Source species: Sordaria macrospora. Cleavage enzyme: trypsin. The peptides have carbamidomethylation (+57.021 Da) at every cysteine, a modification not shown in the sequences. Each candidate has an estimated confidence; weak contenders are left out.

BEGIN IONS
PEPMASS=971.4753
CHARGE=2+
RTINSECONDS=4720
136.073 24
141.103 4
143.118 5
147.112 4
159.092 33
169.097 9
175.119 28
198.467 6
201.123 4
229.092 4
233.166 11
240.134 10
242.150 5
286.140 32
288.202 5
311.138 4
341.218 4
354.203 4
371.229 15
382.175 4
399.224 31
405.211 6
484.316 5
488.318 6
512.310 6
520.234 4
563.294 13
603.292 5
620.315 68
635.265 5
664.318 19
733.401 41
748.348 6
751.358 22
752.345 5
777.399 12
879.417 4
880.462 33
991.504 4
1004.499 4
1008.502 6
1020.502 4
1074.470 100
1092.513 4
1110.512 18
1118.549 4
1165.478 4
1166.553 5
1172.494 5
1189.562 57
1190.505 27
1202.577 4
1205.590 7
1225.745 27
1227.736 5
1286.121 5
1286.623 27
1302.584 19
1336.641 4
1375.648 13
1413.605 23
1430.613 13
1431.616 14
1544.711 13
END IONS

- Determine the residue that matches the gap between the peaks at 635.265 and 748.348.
  They sit 113.083 apart, and that matches leucine or isoleucine (L/I) (residue mass 113.084).

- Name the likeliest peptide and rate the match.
  * GIDLIQLDPNDLDDTER 99%

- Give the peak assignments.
  - 1074.470: y9
- 286.140: b3
- 399.224: b4
- 175.119: y1
- 1413.605: y12-NH3
- 1302.584: y11
- 371.229: a4
- 512.310: b5
- 748.348: y6
- 405.211: y3
- 143.118: a2
- 484.316: a5
- 635.265: y5
- 520.234: y4